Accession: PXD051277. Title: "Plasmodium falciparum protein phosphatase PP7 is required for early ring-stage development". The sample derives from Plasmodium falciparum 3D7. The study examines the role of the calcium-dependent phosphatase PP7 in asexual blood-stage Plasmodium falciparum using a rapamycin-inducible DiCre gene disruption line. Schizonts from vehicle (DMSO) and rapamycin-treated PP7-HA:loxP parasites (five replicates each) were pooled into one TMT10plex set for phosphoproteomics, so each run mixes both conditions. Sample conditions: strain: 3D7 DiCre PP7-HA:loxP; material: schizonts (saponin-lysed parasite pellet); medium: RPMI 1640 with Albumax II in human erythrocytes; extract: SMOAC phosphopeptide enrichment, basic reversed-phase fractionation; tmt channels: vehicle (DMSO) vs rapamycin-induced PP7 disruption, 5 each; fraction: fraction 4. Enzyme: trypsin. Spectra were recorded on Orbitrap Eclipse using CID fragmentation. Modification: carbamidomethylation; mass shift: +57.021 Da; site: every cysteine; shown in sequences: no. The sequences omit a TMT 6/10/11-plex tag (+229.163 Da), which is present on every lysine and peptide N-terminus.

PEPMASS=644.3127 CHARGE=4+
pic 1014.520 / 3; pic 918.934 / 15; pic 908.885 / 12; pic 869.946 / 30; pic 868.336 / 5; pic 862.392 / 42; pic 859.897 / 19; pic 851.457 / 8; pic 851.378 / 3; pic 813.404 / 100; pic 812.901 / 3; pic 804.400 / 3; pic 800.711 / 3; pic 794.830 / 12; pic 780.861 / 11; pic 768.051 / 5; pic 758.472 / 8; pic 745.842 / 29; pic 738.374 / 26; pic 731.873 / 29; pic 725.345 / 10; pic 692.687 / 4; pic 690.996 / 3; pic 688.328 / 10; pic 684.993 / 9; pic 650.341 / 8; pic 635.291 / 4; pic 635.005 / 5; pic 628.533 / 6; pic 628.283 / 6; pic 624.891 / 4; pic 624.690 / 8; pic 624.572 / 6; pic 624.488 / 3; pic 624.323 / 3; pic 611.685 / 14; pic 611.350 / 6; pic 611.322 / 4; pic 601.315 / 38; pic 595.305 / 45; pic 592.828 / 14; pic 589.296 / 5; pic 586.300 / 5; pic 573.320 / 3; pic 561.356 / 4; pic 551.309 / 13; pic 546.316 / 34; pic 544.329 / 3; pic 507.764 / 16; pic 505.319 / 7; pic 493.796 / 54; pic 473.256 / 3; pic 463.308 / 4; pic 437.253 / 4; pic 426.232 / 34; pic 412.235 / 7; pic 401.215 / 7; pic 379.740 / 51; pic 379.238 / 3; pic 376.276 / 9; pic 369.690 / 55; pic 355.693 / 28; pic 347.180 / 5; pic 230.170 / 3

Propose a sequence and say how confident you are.
ENQHIYYDT[Phospho]DLDKPER, very high

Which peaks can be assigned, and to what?
tag ion 230.170 | b4++ 369.690 | y4++ 379.740 | y3 401.215 | b5++ 426.232 | y5++ 437.253 | b2 473.256 | y6++ 493.796 | b6++ 507.764 | y7++ 551.309 | a3 573.320 | b7++ 589.296 | y8-H3PO4++ 592.828 | b3 601.315 | y9-H3PO4++ 650.341 | b9-H3PO4++ 688.328 | b13+++ 725.345 | y10-H3PO4++ 731.873 | b4 738.374 | b10-H3PO4++ 745.842 | y4 758.472 | y10++ 780.861 | b10++ 794.830 | b15+++ 800.711 | y11-H3PO4++ 813.404 | b11++ 851.378 | b5 851.457 | b12-H3PO4++ 859.897 | y11++ 862.392 | y12-H3PO4++ 869.946 | b12++ 908.885 | y12++ 918.934 | b6 1014.520

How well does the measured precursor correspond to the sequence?
Theoretical m/z = 644.3124, thus error = +0.5 ppm.

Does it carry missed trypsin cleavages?
None were missed.

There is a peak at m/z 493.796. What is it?
m/z 493.796 corresponds to y6++, i.e. the last 6 residues (LDKPER), charge 2+.

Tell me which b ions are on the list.
b2, b3, b4, b5, b6, b7, b10, b11, b12, b13 and b15.